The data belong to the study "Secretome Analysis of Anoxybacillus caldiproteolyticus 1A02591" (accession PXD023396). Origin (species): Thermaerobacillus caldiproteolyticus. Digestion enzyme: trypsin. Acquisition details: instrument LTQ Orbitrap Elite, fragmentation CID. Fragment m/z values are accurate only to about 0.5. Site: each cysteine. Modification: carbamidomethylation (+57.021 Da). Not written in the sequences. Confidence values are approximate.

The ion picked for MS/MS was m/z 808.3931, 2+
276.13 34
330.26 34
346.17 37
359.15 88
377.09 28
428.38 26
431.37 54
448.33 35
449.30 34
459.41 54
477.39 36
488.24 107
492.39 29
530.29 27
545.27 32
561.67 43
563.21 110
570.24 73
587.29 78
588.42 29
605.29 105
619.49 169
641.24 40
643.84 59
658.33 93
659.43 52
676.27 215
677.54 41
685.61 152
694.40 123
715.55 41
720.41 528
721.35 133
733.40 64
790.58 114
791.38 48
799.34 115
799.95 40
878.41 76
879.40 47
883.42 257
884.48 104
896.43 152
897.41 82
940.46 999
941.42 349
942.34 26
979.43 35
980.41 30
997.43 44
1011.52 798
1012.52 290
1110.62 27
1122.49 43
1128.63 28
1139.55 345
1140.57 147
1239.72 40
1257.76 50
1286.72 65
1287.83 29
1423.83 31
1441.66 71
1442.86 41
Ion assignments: 359.15 [y3 +ALR], 488.24 [y4 +E], 619.49 [y5 +M], 720.41 [y6 +T], 883.42 [y7 +Y], 940.46 [y8 +G], 1011.52 [y9 +A], 1139.55 [y10 +Q], 570.24 [y10²⁺], 1286.72 [y11 +F], 643.84 [y11²⁺], 694.40 [y12²⁺ +T], 330.26 [b3 +IDT], 477.39 [b4 +F], 605.29 [b5 +Q], 676.27 [b6 +A], 733.40 [b7 +G], 896.43 [b8 +Y], 997.43 [b9 +T], 1128.63 [b10 +M], 1441.66 [b13 +EAL], 1122.49 [y10-NH3], 685.61 [y12-H2O²⁺], 587.29 [b5-H2O], 658.33 [b6-H2O], 878.41 [b8-H2O], 979.43 [b9-H2O], 1110.62 [b10-H2O], 799.34 [prec-H2O²⁺], 721.35 [y6 iso1], 884.48 [y7 iso1], 897.41 [b8 iso1], 941.42 [y8 iso1], 1012.52 [y9 iso1], 1140.57 [y10 iso1], 1287.83 [y11 iso1], 1442.86 [b13 iso1]
Match: IDTFQAGYTMEALR (confidence 99%)
PTMs: none; Chemical formula: C71H110N18O23S; Error: +0.3 ppm; Share of listed intensity explained: 84%; Bonds covered: 11 of 13; Protein: Uncharacterized protein (HNR31_000667, A0A7V9Z4S7); Taxon: Thermaerobacillus caldiproteolyticus; Observed mass: 1614.772 Da